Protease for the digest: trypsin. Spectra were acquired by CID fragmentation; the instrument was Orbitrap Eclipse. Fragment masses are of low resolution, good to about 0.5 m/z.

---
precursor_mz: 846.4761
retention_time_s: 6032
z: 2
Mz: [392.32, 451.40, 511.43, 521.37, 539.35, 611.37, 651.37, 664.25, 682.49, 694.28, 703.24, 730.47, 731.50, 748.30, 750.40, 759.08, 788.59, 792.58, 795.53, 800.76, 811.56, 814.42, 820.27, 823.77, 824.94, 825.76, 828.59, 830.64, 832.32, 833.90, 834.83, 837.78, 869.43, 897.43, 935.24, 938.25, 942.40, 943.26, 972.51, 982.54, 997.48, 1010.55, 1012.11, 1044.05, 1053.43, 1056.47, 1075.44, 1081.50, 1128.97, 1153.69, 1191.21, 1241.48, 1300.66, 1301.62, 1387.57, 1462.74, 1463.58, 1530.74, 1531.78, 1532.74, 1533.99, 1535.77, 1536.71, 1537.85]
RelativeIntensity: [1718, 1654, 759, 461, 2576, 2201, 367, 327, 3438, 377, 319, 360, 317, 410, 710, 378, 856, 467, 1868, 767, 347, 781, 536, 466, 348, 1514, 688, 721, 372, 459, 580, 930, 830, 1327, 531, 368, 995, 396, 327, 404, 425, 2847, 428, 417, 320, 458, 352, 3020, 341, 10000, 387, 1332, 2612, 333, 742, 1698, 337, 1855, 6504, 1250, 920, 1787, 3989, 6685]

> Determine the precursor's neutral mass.
Applying (m/z − 1.00728) × 2 yields 1690.938 Da.

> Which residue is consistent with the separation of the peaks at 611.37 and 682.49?
The spacing comes out at 71.12. That corresponds to alanine (A), residue mass 71.04.

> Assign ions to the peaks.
{"b1": 392.32, "y1": 451.40, "a2": 511.43, "b2-H2O": 521.37, "b2": 539.35, "y2": 611.37, "y3": 682.49, "b4": 750.40, "y4": 795.53, "precursor-H2O^2+": 837.78, "a5": 869.43, "b5": 897.43, "y5": 942.40, "y5 13C": 943.26, "a6": 982.54, "b6": 1010.55, "y6": 1056.47, "b7": 1081.50, "y7": 1153.69, "b8": 1241.48, "y8": 1300.66, "y8 13C": 1301.62}

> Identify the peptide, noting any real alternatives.
(tmtpro)-SFPNFLAC(cam)K(tmtpro) 99%

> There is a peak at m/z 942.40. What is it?
Ion: y5. m/z: 942.40. Corresponds to the last 5 residues (FLACK), charge 1+.

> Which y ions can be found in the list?
y1, y2, y3, y4, y5, y6, y7 and y8.

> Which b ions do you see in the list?
b1, b2, b4, b5, b6, b7 and b8.

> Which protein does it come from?
NADH dehydrogenase [ubiquinone] 1 beta subcomplex subunit 7 (Ndufb7, Q9CR61), residues 73 to 81.